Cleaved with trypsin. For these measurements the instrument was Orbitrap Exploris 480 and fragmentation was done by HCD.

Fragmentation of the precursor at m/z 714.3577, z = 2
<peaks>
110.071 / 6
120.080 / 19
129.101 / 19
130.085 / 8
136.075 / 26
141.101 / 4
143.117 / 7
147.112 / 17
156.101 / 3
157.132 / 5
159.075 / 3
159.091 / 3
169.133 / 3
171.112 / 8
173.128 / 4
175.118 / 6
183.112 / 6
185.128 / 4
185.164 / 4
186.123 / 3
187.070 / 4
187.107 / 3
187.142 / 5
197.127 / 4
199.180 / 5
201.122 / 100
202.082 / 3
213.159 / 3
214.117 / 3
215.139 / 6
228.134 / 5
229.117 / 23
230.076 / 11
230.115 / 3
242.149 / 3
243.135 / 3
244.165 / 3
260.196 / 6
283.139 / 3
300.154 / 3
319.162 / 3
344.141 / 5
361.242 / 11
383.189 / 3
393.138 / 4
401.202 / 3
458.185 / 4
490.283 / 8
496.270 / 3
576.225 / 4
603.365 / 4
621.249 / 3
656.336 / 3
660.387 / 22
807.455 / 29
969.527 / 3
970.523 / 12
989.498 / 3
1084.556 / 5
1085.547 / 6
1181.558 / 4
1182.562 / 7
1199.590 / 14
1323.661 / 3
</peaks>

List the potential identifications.
* DIDNYFGLETLK, firm

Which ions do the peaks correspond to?
120.080: imm F | 129.101: y1-H2O | 130.085: y1-NH3 | 136.075: imm Y | 143.117: internal GL-CO | 147.112: y1 | 171.112: internal GL | 187.142: internal TL-CO | 197.127: internal TL-H2O | 201.122: a2 | 202.082: internal DN-CO | 215.139: internal TL | 229.117: b2 | 230.076: internal DN | 260.196: y2 | 300.154: internal GLE | 344.141: b3 | 361.242: y3 | 393.138: internal DNY | 401.202: internal GLET | 458.185: b4 | 490.283: y4 | 603.365: y5 | 621.249: b5 | 660.387: y6 | 807.455: y7 | 970.523: y8 | 1084.556: y9 | 1182.562: y10-NH3 | 1199.590: y10

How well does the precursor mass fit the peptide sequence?
The calculated m/z equals 714.3563; accordingly, the error equals +2.0 ppm.

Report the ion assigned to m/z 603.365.
m/z 603.365 is assigned as y5, that is, the last 5 residues (LETLK), charge 1+.

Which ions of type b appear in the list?
b2, b3, b4 and b5.

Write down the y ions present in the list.
y1, y2, y3, y4, y5, y6, y7, y8, y9 and y10.